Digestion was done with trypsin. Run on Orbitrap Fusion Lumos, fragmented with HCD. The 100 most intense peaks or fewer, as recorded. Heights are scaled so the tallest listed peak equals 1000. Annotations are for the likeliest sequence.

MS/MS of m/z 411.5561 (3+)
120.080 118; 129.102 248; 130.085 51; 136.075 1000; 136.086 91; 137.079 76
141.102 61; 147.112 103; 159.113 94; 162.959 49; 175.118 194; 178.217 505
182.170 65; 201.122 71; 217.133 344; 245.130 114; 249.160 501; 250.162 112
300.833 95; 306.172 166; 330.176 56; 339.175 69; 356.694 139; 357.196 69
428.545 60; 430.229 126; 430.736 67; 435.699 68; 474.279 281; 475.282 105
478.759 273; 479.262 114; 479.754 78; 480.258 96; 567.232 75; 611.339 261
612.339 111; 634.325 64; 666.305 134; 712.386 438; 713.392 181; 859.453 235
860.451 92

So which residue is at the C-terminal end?
Arginine, R.

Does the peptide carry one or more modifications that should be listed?
Yes, the peptide is modified: a diglycine remnant of ubiquitin on K8.

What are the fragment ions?
m/z 175.12: y1
m/z 474.28: y3
m/z 611.34: y4
m/z 306.17: y4²⁺
m/z 712.39: y5
m/z 356.69: y5²⁺
m/z 859.45: y6
m/z 430.23: y6²⁺
m/z 478.76: y7²⁺
m/z 249.16: a2
m/z 217.13: PF-CO internal
m/z 245.13: PF internal
m/z 120.08: immonium F
m/z 136.08: immonium Y
m/z 137.08: immonium Y isotope
m/z 250.16: a2 isotope
m/z 357.20: y5²⁺ isotope
m/z 475.28: y3 isotope
m/z 479.26: y7²⁺ isotope
m/z 612.34: y4 isotope
m/z 713.39: y5 isotope
m/z 860.45: y6 isotope

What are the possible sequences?
1. YIPFTHGK[+114.0429]R | 99%

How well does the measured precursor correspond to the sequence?
Referenced to the computed m/z of 411.5560, the error is +0.2 ppm.

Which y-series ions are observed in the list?
y1, y3, y4, y5, y6 and y7.